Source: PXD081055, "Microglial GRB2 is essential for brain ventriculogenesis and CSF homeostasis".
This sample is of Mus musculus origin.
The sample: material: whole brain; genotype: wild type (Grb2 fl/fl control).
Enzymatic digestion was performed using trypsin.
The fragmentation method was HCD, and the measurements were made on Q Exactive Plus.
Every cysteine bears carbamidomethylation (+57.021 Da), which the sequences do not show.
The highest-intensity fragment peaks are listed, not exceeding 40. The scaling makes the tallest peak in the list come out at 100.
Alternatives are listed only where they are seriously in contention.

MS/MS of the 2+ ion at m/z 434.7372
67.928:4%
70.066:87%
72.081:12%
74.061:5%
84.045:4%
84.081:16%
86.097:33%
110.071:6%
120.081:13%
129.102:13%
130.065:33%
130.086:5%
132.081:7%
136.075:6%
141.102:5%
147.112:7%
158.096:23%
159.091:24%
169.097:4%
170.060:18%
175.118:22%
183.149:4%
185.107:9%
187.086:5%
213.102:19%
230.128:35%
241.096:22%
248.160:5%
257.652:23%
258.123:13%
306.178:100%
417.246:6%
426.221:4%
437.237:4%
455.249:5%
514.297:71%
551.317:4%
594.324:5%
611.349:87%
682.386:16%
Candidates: {"WAPPLER": "firm"}
Modified residues: none; Chemical formula: C41H61N11O10; Calculated monoisotopic mass: 867.4603 Da; Precursor error: -0.5 ppm; Observed mass: 867.460 Da; Residues whose order the peaks leave open: L5-E6
Fragment annotation: 175.118 (y1), 417.246 (y3), 514.297 (y4), 257.652 (y4++), 611.349 (y5), 306.178 (y5++), 682.386 (y6), 258.123 (b2), 594.324 (y5-NH3), 230.128 (a2), 426.221 (prec-NH3++), 141.102 (AP-CO internal), 169.097 (AP internal), 437.237 (PPLE internal), 70.066 (P immonium), 84.045 (E-H2O immonium), 86.097 (L/I immonium), 159.091 (W immonium)